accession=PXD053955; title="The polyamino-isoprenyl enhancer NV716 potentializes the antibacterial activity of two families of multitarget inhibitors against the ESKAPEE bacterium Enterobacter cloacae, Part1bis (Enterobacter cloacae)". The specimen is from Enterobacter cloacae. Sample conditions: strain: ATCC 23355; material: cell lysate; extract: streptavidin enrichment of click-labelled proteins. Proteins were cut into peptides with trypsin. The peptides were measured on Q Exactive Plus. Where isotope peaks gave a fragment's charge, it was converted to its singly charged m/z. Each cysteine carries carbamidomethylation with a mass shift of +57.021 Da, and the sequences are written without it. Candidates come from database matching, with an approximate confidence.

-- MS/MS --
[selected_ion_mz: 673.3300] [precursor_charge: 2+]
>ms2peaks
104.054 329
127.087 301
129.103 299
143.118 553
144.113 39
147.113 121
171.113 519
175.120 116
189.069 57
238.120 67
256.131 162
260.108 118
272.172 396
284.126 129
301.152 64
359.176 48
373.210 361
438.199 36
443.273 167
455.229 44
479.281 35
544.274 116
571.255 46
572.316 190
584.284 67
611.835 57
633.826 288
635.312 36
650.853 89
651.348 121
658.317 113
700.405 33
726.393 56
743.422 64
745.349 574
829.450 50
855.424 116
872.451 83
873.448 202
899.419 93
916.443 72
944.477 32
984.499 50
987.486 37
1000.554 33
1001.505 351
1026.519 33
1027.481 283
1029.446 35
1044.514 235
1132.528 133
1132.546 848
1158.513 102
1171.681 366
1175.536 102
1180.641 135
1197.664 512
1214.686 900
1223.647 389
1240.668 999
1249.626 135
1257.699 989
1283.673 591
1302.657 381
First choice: AVMGAK(carb)SNGNPEK
P(correct): 0.90
Mods: carbamylation on K6
Formula: C54H92N18O20S
Error: -0.1 ppm
Bond coverage: 9 of 12
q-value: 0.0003
Observed mass: 1344.645 Da
Annotation: 104.054: Imm-M, 129.103: y1-H2O, 143.118: a2, 147.113: y1, 171.113: b2, 260.108: int. MGA, 359.176: b4, 373.210: y3, 544.274: y5, 584.284: b6-NH3, 658.317: y6, 745.349: y7, 899.419: y8-NH3, 916.443: y8, 987.486: y9, 1027.481: y10-NH3, 1044.514: y10, 1158.513: y11-NH3